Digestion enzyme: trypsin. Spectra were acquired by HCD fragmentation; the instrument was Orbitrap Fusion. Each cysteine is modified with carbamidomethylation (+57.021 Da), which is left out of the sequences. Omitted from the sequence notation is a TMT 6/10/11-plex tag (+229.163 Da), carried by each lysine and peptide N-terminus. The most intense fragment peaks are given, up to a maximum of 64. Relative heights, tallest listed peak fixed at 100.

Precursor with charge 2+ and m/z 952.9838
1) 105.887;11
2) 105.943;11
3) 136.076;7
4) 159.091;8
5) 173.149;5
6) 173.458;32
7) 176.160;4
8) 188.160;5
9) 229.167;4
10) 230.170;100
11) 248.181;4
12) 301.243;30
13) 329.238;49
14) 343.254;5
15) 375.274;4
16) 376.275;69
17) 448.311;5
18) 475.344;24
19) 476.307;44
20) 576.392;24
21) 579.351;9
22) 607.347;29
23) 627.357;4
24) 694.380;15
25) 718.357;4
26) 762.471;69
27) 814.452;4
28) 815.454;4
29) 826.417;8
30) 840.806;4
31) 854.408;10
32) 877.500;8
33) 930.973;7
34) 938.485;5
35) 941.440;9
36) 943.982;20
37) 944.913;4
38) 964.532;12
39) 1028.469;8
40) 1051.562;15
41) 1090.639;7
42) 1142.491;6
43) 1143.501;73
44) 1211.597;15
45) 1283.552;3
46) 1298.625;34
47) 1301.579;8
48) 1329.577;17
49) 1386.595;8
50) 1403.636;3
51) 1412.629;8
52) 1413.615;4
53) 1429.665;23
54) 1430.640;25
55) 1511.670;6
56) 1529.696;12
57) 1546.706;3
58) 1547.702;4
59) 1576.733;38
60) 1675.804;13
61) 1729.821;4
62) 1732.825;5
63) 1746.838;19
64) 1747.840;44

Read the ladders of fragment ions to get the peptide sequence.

The precursor has m/z 952.9838 and charge 2+, which gives a neutral mass of 1903.953 Da.

y ladder, starting at 19.018 for water plus a proton, read from the C-terminus:
y1 376.275: +357.257 = K(+229.16)
y2 475.344: +99.069 = V
y3 576.392: +101.048 = T
y4 762.471: +186.079 = W
y5 877.500: +115.029 = D
y6 964.532: +87.032 = S
y7 1051.562: +87.030 = S
y8 1211.597: +160.035 = C(+57.02)
y9 1298.625: +87.028 = S
y10 1429.665: +131.040 = M
y11 1576.733: +147.068 = F
MH+ - last y ion: 328.23 = V with the terminal +229.16

For the b series, read from the N-terminus and start from a proton (1.007):
b1 329.238: +328.231 = V with the terminal +229.16
b2 476.307: +147.069 = F
b3 607.347: +131.040 = M
b4 694.380: +87.033 = S
b5 854.408: +160.028 = C(+57.02)
b6 941.440: +87.032 = S
b7 1028.469: +87.029 = S
b8 1143.501: +115.032 = D
b9 1329.577: +186.076 = W
b10 1430.640: +101.063 = T
b11 1529.696: +99.056 = V
Last b -> MH+ - H2O (whole peptide): 357.25 = K(+229.16)

Answer: the peptide is VFMSCSSDWTVK, with calculated mass 1903.958 Da.

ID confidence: 99%
Peak identities: y1 (376.275); y2 (475.344); y3 (576.392); y4 (762.471); y5 (877.500); y6 (964.532); y7 (1051.562); y8 (1211.597); y9 (1298.625); y10 (1429.665); y11 (1576.733); b1 (329.238); b2 (476.307); b3 (607.347); b4 (694.380); b5 (854.408); b6 (941.440); b7 (1028.469); b8 (1143.501); b9 (1329.577); b10 (1430.640); b11 (1529.696); b10-H2O (1412.629); a1 (301.243); a2 (448.311); a3 (579.351); a5 (826.417); a9 (1301.579); prec-H2O++ (943.982); W immonium (159.091); cleaved tag (230.170)